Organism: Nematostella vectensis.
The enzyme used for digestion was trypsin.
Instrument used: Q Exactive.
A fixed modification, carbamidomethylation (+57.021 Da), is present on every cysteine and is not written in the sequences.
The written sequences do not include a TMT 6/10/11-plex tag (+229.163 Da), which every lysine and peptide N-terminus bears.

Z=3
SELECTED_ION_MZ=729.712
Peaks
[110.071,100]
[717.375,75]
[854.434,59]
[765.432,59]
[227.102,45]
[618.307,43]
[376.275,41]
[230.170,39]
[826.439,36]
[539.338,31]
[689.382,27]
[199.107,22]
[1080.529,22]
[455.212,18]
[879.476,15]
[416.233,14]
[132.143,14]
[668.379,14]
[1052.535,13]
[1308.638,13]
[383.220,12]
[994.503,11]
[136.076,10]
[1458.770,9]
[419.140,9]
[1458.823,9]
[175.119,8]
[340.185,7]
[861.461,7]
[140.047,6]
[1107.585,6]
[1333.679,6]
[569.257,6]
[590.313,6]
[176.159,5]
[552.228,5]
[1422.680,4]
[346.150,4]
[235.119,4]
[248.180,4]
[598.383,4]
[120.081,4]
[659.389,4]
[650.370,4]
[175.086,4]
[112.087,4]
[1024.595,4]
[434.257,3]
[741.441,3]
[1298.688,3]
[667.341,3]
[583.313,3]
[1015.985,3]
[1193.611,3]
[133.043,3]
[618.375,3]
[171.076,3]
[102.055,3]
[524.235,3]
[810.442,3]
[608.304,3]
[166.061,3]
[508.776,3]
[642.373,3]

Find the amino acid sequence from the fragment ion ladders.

The precursor ion at m/z 729.712 carries charge 3+, so its neutral mass is 2186.114 Da.

Starting from water plus a proton (19.018), the y series reads from the C-terminus:
y1 376.275: +357.257 = K(+229.16)
y2 539.338: +163.063 = Y
y3 668.379: +129.041 = E
y4 765.432: +97.053 = P
y5 879.476: +114.044 = N
y6 994.503: +115.027 = D
y7 1107.585: +113.082 = L/I
y9 1333.679: +226.094 = a gap that fits E + P (order open)
MH+ exceeds the last y ion by 853.44, corresponding to a gap that this step does not resolve

With a proton (1.007) as the starting point, the b ladder from the N-terminus reads:
b? 416.233: +415.226 = a gap that fits W, or A + D, or E + G, after taking off the terminal +229.16 (order open)
b? 618.307: +202.074 = a gap that fits A + M, or D + S (order open)
b? 717.375: +99.068 = V
b? 854.434: +137.059 = H
b? 1080.529: +226.095 = a gap that fits E + P (order open)
b? 1193.611: +113.082 = L/I
b? 1308.638: +115.027 = D
b? 1422.680: +114.042 = N

That gives <415.226><202.074>VH<226.095>LDNPEYK; these steps do not settle the rest. Leu and Ile weigh the same, so both are written L.

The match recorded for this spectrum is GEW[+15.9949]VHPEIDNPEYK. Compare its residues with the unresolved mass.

415.226: [+229.1629]-GE, 415.227 by calculation
202.074: W[+15.9949], 202.074 by calculation
226.095: PE, 226.095 by calculation
Its calculated mass is 2186.105 Da, and the precursor gives 2186.114.

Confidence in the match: 90%
Ions assigned:
m/z 102.06: imm. E
m/z 110.07: imm. H
m/z 136.08: imm. Y
m/z 199.11: internal PE-CO
m/z 227.10: internal PE
m/z 230.17: cleaved tag
m/z 235.12: internal HP
m/z 340.19: internal PEI
m/z 376.28: y1
m/z 383.22: y4++
m/z 416.23: b2
m/z 455.21: internal PEID
m/z 539.34: y2
m/z 569.26: internal PEIDN
m/z 590.31: a3
m/z 618.31: b3
m/z 650.37: y3-H2O
m/z 667.34: y9++
m/z 668.38: y3
m/z 689.38: a4
m/z 717.38: b4
m/z 765.43: y4
m/z 826.44: a5
m/z 854.43: b5
m/z 861.46: y5-H2O
m/z 879.48: y5
m/z 994.50: y6
m/z 1052.54: a7
m/z 1080.53: b7
m/z 1107.59: y7
m/z 1193.61: b8
m/z 1308.64: b9
m/z 1333.68: y9
m/z 1422.68: b10